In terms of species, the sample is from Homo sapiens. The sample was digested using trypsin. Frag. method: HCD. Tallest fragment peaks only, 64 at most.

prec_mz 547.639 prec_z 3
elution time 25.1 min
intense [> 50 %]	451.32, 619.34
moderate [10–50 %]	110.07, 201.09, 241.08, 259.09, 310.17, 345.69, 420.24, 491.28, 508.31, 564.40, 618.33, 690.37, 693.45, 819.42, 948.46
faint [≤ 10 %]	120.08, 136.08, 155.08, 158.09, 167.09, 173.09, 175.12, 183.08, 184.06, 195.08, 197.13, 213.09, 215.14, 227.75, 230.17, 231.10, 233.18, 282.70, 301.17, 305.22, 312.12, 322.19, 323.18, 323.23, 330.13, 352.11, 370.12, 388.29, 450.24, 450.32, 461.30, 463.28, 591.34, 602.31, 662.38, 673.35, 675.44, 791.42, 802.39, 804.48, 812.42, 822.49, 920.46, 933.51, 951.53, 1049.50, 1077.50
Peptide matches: {"(tmtpro)-DAQAEEEIK(tmtpro)": "firm"}
Modifications: a TMTpro tag on the N-terminus and a TMTpro tag on K9
Formula: C58[13C]14H119N13[15N]4O25
Calculated monoisotopic mass: 1639.8914 Da
Matched intensity: 75%
Bonds covered: 8 of 8
From protein: Structural maintenance of chromosomes protein 1A (SMC1A, Q14683)
Location: 992-1000
Species: Homo sapiens
Residues whose order the peaks leave open: none
Peaks accounted for: 173.09 = AE-CO internal; 183.08 = AE-H2O internal; 201.09 = AE internal; 231.10 = EE-CO internal; 241.08 = EE-H2O internal; 259.09 = EE internal; 282.70 = y2 2+; 305.22 = intact tag; 312.12 = AEE-H2O internal; 330.13 = AEE internal; 420.24 = b1; 451.32 = y1; 463.28 = a2; 491.28 = b2; 564.40 = y2; 591.34 = a3; 602.31 = b3-NH3; 619.34 = b3; 662.38 = a4; 673.35 = b4-NH3; 675.44 = y3-H2O; 690.37 = b4; 693.45 = y3; 791.42 = a5; 802.39 = b5-NH3; 804.48 = y4-H2O; 819.42 = b5; 822.49 = y4; 920.46 = a6; 948.46 = b6; 951.53 = y5; 1049.50 = a7; 1077.50 = b7